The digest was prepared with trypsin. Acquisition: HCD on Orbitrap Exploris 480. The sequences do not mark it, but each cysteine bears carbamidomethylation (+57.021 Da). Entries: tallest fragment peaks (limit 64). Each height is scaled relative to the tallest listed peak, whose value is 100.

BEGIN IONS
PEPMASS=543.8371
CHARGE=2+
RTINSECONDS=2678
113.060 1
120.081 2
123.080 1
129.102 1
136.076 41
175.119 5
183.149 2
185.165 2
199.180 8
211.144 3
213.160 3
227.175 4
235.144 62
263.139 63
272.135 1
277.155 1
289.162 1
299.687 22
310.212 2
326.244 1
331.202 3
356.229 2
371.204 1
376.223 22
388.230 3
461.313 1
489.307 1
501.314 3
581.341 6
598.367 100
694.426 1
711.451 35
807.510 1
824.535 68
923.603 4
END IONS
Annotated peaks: 136.08 [imm(Y)] | 175.12 [y1] | 183.15 [int(LP-CO)] | 185.17 [int(VI-CO)] | 199.18 [int(IL-CO)] | 211.14 [int(LP)] | 213.16 [int(VI)] | 227.18 [int(IL)] | 235.14 [a2] | 263.14 [b2] | 272.14 [y2-NH3] | 289.16 [y2] | 299.69 [y5(2+)] | 310.21 [int(PLV)] | 326.24 [int(VIL)] | 356.23 [y6(2+)] | 371.20 [y3-NH3] | 376.22 [b3] | 388.23 [y3] | 461.31 [a4] | 489.31 [b4] | 501.31 [y4] | 581.34 [y5-NH3] | 598.37 [y5] | 694.43 [y6-NH3] | 711.45 [y6] | 807.51 [y7-NH3] | 824.54 [y7] | 923.60 [y8]
Leading candidate: YVILPLVNR - 99%
Modified residues: none; Mass error: -0.1 ppm; Neutral mass: 1085.660 Da